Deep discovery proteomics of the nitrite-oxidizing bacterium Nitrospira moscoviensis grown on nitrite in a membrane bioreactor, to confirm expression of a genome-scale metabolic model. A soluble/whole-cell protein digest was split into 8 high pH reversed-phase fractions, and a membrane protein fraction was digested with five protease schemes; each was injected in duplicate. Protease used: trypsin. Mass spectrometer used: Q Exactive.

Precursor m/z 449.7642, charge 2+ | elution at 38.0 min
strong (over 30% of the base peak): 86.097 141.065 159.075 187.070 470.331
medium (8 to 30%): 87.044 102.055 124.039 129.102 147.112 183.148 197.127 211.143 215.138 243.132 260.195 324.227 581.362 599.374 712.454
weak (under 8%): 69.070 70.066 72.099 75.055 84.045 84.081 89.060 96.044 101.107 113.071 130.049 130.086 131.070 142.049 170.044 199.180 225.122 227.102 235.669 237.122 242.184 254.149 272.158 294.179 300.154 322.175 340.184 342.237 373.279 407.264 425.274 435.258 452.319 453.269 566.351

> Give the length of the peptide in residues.
Number of residues: 8.

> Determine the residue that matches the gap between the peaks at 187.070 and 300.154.
Here the gap is 113.084, a match for leucine or isoleucine (L/I) with its residue mass of 113.084.

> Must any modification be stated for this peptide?
Modifications to report: none.

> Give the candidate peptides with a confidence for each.
GEIEPLLK (confidence 99%)

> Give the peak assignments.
{"70.066": "imm. P", "84.045": "imm. E-H2O", "84.081": "imm. K-NH3", "86.097": "imm. L/I", "101.107": "imm. K", "102.055": "imm. E", "129.102": "y1-H2O", "130.086": "y1-NH3", "147.112": "y1", "159.075": "a2", "183.148": "int PL-CO", "187.070": "b2", "211.143": "int PL", "215.138": "int EI-CO", "225.122": "int EI-H2O", "227.102": "int EP", "235.669": "y4^2", "242.184": "y2-H2O", "243.132": "int EI", "260.195": "y2", "272.158": "a3", "300.154": "b3", "322.175": "int IEP-H2O", "324.227": "int PLL", "340.184": "int IEP", "373.279": "y3", "452.319": "y4-H2O", "453.269": "int IEPL", "470.331": "y4", "581.362": "y5-H2O", "599.374": "y5", "712.454": "y6"}

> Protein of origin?
Glutaredoxin (grxD, A0A0K2GHQ0), residues 95 to 102.

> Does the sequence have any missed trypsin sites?
It has none.